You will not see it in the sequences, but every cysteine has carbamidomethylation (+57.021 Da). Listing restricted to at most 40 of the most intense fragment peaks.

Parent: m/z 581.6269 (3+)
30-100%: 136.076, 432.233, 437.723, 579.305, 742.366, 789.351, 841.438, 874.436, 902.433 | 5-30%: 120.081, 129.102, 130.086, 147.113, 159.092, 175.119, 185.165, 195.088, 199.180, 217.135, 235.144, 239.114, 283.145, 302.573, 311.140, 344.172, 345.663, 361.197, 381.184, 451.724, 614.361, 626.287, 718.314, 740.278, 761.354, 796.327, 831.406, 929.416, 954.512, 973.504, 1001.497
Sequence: APDREGYIVYFAWR 0.99
Mods: none | Formula: C83H115N21O21 | Explained intensity: 75% | Bond coverage: 8 of 13 | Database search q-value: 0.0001 | Taxon: Aspergillus brasiliensis | Stretches of unproven order: A1-G6
Annotation:
m/z 742.366: y5+
m/z 579.305: y4+
m/z 789.351: b7+
m/z 136.076: Imm-Y
m/z 902.433: b8+
m/z 841.438: y6+
m/z 432.233: y3+
m/z 874.436: a8+
m/z 1001.497: b9+
m/z 120.081: Imm-F
m/z 761.354: a7+
m/z 175.119: y1+
m/z 718.314: int. PDREGY
m/z 973.504: a9+
m/z 344.172: y2-NH3+
m/z 283.145: int. YF-CO
m/z 159.092: Imm-W
m/z 361.197: y2+
m/z 626.287: b6+
m/z 954.512: y7+
m/z 451.724: b8++
m/z 311.140: int. YF

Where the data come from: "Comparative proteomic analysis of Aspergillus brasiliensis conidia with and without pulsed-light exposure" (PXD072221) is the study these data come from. Source species: Aspergillus brasiliensis CBS 101740. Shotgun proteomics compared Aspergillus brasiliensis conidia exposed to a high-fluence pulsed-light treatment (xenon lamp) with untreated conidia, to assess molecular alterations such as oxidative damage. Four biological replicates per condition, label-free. The sample: strain: CBS 101740; material: conidia; treatment: pulsed light; dose: 1.24 J/cm2. Digested with trypsin. The mass spectrometer used for acquisition was Q Exactive HF.